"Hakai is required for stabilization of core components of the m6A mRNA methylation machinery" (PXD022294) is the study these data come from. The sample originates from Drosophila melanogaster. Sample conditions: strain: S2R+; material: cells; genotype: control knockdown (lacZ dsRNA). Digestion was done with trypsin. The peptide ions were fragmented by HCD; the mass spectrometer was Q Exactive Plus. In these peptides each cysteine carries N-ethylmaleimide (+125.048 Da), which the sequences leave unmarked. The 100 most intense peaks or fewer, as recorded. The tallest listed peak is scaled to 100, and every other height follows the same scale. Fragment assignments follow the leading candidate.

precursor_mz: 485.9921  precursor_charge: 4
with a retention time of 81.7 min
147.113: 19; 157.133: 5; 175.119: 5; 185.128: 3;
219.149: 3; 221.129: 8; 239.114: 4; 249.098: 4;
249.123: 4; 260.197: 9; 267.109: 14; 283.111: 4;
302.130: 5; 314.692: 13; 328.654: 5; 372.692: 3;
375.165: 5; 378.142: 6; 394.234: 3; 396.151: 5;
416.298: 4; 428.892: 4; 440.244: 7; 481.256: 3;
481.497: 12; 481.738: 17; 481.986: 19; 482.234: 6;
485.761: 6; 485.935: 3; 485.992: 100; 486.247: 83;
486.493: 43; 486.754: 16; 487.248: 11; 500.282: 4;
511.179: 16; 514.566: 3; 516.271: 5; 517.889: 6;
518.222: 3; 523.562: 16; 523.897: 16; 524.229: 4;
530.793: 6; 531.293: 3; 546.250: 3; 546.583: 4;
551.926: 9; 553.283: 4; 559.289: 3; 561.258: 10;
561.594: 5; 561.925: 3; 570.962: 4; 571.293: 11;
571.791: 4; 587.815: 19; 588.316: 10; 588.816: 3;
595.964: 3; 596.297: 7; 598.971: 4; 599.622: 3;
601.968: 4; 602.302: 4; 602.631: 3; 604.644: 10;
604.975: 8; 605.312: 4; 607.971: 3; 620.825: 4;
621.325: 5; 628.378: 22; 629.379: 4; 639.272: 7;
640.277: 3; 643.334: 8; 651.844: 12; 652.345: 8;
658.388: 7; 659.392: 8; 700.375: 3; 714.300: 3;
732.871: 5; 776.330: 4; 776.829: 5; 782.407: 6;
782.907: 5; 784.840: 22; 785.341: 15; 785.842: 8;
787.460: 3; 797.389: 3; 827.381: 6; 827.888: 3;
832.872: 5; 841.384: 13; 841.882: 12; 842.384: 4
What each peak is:
* 147.113 = y1
* 260.197 = y2
* 787.460 = y6
* 394.234 = y6^2+
* 530.793 = y8^2+
* 587.815 = y9^2+
* 651.844 = y10^2+
* 601.968 = y14^3+
* 267.109 = b2
* 396.151 = b3
* 511.179 = b4
* 639.272 = b5
* 784.840 = b12^2+
* 523.562 = b12^3+
* 841.384 = b13^2+
* 561.258 = b13^3+
* 643.334 = y10-17^2+
* 249.098 = b2-18
* 378.142 = b3-18
* 375.165 = b6-18^2+
* 776.330 = b12-17^2+
* 832.872 = b13-17^2+
* 239.114 = a2
* 481.738 = precursor-17^4+
* 485.992 = precursor^4+
* 481.986 = precursor-17^4+ isotope
* 482.234 = precursor-17^4+ 2nd isotope
* 486.247 = precursor^4+ isotope
* 486.493 = precursor^4+ 2nd isotope
* 523.897 = b12^3+ isotope
* 524.229 = b12^3+ 2nd isotope
* 531.293 = y8^2+ isotope
* 561.594 = b13^3+ isotope
* 561.925 = b13^3+ 2nd isotope
* 588.316 = y9^2+ isotope
* 588.816 = y9^2+ 2nd isotope
* 602.302 = y14^3+ isotope
* 602.631 = y14^3+ 2nd isotope
* 640.277 = b5 isotope
* 652.345 = y10^2+ isotope
* 776.829 = b12-17^2+ isotope
* 785.341 = b12^2+ isotope
* 785.842 = b12^2+ 2nd isotope
* 841.882 = b13^2+ isotope
* 842.384 = b13^2+ 2nd isotope
Suggested sequence: HEEDKQNSWREEILK [99%]
Modifications: none
Calculated monoisotopic mass: 1939.9388 Da
Mass error: +0.3 ppm
Explained intensity: 66%
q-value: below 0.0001
Order taken from the database: S8-W9, R10-E12